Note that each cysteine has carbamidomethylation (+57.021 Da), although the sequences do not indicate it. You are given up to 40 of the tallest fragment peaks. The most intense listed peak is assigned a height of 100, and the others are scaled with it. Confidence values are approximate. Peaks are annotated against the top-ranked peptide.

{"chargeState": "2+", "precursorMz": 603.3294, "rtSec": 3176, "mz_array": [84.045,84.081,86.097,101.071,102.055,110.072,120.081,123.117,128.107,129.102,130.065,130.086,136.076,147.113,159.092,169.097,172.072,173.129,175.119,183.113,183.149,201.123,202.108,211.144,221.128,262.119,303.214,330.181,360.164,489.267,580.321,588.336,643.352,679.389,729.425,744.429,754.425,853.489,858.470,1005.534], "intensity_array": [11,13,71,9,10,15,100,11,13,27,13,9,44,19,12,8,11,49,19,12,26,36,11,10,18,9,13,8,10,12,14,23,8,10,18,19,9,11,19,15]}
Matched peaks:
mz,ion
147.113,y1 +K
489.267,y4 +DQV
588.336,y5 +V
744.429,y7 +GV
858.470,y8 +N
1005.534,y9 +F
201.123,b2 +VT
129.102,y1-H2O
130.086,y1-NH3
183.113,b2-H2O
330.181,b3-H2O
173.129,a2
172.072,int NG
262.119,int FN
84.045,imm(Q-NH3)
84.081,imm(K-NH3)
101.071,imm(Q)
120.081,imm(F)
Top candidate: VTFNGVVDQVK, 0.99
Modified residues: none | Explained intensity: 52% | Cleavages seen: 6 of 10 | From protein: Asn/thr-rich large protein family protein (Esi_0024_0055, D8LJ44) | Peptide ends: one end was not made by the enzyme | Stretches of unproven order: V1-T2, G5-V6, D8-V10

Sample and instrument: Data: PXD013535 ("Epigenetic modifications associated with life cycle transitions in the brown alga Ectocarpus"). The sample was prepared from Ectocarpus siliculosus. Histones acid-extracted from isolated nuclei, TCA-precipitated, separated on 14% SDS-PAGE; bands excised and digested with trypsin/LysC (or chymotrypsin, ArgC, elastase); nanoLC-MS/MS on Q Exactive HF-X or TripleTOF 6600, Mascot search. The sample: strain: Ec32; material: histones from isolated nuclei; extract: acid-extracted histones, SDS-PAGE gel band, protease digest. Cleaved with trypsin. The measurements used Q Exactive HF-X as the mass spectrometer and HCD for fragmentation.